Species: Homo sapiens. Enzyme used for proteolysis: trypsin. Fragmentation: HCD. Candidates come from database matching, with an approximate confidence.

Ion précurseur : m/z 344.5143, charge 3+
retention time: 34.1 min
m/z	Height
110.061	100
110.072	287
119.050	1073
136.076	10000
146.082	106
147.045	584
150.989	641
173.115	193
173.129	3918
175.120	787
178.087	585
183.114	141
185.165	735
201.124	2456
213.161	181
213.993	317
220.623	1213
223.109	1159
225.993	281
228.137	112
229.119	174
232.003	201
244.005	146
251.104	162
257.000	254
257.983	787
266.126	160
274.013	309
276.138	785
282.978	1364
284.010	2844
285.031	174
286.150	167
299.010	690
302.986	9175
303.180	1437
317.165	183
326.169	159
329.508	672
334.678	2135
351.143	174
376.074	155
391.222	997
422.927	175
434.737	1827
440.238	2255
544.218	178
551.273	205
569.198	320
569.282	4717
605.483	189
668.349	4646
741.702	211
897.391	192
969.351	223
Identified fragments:
ion	m/z
imm H	110.07
imm Y	136.08
int SL-CO	173.13
y(1)	175.12
int SL-H2O	183.11
int LV-CO	185.17
int SL	201.12
int LV	213.16
y(3)++	220.62
a(2)	223.11
int VE	229.12
b(2)	251.10
int HQ	266.13
y(4)-H2O++	276.14
y(2)-NH3	286.15
y(2)	303.18
y(5)-NH3++	326.17
y(5)++	334.68
y(6)++	391.22
y(7)++	434.74
y(3)	440.24
y(4)-H2O	551.27
y(4)	569.28
y(5)	668.35
Top candidate: YSLVEHQR 99%
Modifications: none
Calculated monoisotopic mass: 1030.5196 Da
Explained intensity: 64%
Protein: Zinc finger protein 549 (ZNF549, Q6P9A3)
Protein positions: 317-324
Organism: Homo sapiens
Order taken from the database: none